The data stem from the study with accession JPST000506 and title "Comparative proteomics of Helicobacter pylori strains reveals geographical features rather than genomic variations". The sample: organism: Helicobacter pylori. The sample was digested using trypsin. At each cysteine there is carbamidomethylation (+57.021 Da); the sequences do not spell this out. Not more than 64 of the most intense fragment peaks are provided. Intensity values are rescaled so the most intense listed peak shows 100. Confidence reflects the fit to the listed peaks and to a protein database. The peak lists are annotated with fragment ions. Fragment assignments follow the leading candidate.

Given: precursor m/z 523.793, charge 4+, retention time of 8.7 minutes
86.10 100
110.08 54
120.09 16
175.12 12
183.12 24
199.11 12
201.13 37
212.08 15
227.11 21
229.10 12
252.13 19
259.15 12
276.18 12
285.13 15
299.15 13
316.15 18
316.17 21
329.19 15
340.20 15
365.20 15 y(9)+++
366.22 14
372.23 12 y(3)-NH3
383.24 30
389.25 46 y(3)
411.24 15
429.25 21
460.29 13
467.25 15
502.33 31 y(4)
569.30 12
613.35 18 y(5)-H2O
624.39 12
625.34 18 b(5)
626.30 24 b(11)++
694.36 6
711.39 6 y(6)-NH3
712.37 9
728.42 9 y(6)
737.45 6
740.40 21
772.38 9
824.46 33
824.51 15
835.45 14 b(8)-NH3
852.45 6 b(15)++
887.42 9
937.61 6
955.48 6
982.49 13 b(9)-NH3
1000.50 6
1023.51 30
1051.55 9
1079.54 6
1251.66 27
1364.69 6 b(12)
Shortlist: {"INHFLGGLFHDLPEILTR": 0.90}
Molecular formula: C98H150N26O25 | Calculated mass: 2091.1265 Da | Explained intensity: 22% | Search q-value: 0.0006 | Neutral mass: 2091.143 Da | Order taken from the database: I1-L5, G6-F9, H10-D11, P13-E14, L16-R18